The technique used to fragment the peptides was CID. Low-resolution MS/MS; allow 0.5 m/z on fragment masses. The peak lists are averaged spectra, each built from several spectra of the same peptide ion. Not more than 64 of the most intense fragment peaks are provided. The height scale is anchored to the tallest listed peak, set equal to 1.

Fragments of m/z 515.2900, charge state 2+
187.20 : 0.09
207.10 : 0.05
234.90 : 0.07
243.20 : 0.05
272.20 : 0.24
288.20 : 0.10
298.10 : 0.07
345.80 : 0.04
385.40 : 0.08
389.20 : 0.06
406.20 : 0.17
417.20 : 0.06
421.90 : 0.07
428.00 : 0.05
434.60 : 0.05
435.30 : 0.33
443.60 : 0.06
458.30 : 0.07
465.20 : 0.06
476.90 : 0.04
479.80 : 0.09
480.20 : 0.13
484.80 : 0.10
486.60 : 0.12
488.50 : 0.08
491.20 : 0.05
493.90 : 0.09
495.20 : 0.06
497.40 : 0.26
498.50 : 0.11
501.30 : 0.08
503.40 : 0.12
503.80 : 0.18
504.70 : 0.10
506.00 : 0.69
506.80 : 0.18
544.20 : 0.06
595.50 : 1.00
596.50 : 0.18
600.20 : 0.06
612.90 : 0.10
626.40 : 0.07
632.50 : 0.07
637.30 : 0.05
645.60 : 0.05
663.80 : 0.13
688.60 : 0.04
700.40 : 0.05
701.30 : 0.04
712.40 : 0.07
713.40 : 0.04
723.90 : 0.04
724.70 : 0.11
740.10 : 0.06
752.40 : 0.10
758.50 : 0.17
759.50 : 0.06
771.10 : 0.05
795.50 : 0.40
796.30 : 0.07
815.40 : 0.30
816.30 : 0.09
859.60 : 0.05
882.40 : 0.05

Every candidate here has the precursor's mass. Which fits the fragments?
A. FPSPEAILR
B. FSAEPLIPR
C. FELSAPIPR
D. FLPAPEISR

Option: B; peptide: FSAEPLIPR.

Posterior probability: 0.99
Peak identities: 595.50 is y5, 506.00 is prec-H2O^2, 795.50 is y7, 435.30 is b4, 272.20 is y2, 596.50 is y5+i, 758.50 is b7, 724.70 is y6, 288.20 is b3-H2O, 385.40 is y3, 759.50 is b7+i, 417.20 is b4-H2O, 207.10 is a2, 645.60 is b6